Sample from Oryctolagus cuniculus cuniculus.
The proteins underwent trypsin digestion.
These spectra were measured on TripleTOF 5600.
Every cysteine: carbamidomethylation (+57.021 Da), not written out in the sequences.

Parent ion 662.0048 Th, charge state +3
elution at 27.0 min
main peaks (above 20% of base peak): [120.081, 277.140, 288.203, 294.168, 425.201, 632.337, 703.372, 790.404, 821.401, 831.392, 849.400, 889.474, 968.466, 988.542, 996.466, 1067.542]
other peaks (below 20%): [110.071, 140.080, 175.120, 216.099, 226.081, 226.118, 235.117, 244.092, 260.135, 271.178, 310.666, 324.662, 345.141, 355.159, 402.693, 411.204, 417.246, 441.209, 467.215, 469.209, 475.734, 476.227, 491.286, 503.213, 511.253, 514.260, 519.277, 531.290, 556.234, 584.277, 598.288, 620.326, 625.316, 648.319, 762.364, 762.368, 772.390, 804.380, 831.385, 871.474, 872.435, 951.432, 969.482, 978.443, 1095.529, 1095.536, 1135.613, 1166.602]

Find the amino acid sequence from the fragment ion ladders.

With a charge of 3+, the precursor at m/z 662.0048 amounts to 1982.993 Da as a neutral molecule.

The y series is read from the C-terminus and starts from water plus a proton (19.018):
y1 175.120: +156.102 = R
y2 288.203: +113.083 = L/I
y3 417.246: +129.043 = E
y4 531.290: +114.044 = N
y5 632.337: +101.047 = T
y6 703.372: +71.035 = A
y7 790.404: +87.032 = S
y8 889.474: +99.070 = V
y9 988.542: +99.068 = V
y10 1135.613: +147.071 = F
From the final y ion to the full peptide (MH+): 848.39 = a gap, left open

b series read N-terminus first; origin at a proton (1.007):
b2 294.168: +293.161 = a gap consistent with H + R
b4 519.277: +225.109 = a gap consistent with P + Q
b5 648.319: +129.042 = E
b6 762.364: +114.045 = N
b7 849.400: +87.036 = S
b8 996.466: +147.066 = F
b9 1095.536: +99.070 = V

Reading, N- to C-terminus: {293.161}{225.109}ENSFVVSATNELR (unresolved stretches are given as masses). Leu and Ile weigh the same, so both are written L.

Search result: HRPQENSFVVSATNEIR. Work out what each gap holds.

The gap of 293.161 is HR, calculated 293.160.
The gap of 225.109 is PQ, calculated 225.111.
The peptide's calculated mass is 1982.992 Da.

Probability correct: 0.99
Peak annotations: 110.071 [Imm-H]; 120.081 [Imm-F]; 175.120 [y1]; 216.099 [internal TN]; 226.081 [internal EN-H2O]; 226.118 [internal PQ]; 244.092 [internal EN]; 271.178 [y2-NH3]; 277.140 [b2-NH3]; 288.203 [y2]; 294.168 [b2]; 324.662 [b5++]; 345.141 [internal TNE]; 355.159 [internal PQE]; 417.246 [y3]; 425.201 [b7++]; 491.286 [a4]; 514.260 [y4-NH3]; 519.277 [b4]; 531.290 [y4]; 556.234 [internal PQENS]; 620.326 [a5]; 632.337 [y5]; 648.319 [b5]; 703.372 [y6]; 762.364 [b6]; 772.390 [y7-H2O]; 790.404 [y7]; 821.401 [a7]; 831.385 [b7-H2O]; 849.400 [b7]; 889.474 [y8]; 968.466 [a8]; 988.542 [y9]; 996.466 [b8]; 1067.542 [a9]; 1095.536 [b9]; 1135.613 [y10]